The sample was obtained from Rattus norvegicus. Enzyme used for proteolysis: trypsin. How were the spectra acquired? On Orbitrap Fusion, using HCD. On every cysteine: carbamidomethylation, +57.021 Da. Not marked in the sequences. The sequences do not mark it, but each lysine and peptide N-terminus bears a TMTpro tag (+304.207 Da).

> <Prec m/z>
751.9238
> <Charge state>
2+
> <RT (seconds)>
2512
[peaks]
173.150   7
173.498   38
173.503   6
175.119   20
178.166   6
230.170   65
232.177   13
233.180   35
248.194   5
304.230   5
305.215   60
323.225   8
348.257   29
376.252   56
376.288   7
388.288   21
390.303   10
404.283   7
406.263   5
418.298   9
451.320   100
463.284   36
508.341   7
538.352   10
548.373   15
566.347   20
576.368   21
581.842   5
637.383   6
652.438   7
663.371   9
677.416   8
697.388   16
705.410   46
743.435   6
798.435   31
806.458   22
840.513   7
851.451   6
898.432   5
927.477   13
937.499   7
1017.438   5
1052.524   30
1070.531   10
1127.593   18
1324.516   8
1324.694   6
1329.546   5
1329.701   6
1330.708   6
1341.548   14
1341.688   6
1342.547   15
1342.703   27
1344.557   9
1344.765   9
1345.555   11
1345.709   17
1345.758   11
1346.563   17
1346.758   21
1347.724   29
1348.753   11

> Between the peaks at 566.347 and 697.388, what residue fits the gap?
The gap amounts to 131.041; the matching residue is methionine (M) at residue mass 131.040.

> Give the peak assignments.
y1 = 451.320 | whole tag = 305.215 | b1 = 376.252 | b4 = 705.410 | b2 = 463.284 | y4 = 798.435 | b7 = 1052.524 | a1 = 348.257 | b5 = 806.458 | b3 = 576.368 | y2 = 566.347 | y7 = 1127.593 | y3 = 697.388 | a3 = 548.373 | y5 = 927.477 | a4 = 677.416 | b6 = 937.499

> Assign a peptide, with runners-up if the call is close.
{"ASLETMDK": "99%"}

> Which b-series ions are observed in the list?
b1, b2, b3, b4, b5, b6 and b7.

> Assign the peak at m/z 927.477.
At m/z 927.477: y5, corresponding to the last 5 residues (ETMDK), charge 1+.